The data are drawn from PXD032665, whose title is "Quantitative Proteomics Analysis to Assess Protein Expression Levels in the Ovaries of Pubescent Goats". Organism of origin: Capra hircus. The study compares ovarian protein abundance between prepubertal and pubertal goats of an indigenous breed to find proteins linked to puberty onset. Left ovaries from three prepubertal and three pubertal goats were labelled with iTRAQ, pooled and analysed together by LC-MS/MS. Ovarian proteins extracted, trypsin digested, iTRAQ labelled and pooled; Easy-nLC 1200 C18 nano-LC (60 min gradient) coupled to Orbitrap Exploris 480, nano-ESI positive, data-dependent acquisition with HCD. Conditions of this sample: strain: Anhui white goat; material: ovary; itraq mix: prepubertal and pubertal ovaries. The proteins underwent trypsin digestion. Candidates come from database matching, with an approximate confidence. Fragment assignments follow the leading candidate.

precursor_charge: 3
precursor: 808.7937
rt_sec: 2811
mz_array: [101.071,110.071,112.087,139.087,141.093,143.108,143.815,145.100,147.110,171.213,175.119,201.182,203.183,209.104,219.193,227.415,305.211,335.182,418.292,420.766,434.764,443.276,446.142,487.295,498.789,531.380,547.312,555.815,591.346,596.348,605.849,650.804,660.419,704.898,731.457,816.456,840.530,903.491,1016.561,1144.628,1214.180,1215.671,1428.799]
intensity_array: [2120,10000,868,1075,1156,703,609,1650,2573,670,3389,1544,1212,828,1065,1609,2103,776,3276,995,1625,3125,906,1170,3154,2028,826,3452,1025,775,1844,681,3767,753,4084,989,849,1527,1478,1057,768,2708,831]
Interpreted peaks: y1 +R 175.12, y4 +AQL 487.30, y7 +LSE 816.46, y8 +S 903.49, y9 +L 1016.56, y10 +Q 1144.63, y11 +A 1215.67, y13 +NV 1428.80, b1 +[+304.2054]-I 418.29, b2 +L 531.38, b3 +E 660.42, b4 +A 731.46, b5(2+) +H 434.76, b6(2+) +Q 498.79, b7(2+) +N 555.82, b10(2+) +VAQ 704.90, b8-18(2+) 596.35, internal-AH 209.10, immonium Q 101.07, immonium H 110.07, immonium R-17 112.09, whole tag 305.21
Candidates, best first: {"[+304.2054]-ILEAHQNVAQLSLSEAQLR": "90%"}
Theoretical neutral mass: 2423.3439 Da | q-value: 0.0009 | Order not fixed by the main ion series: L13-E15, A16-L18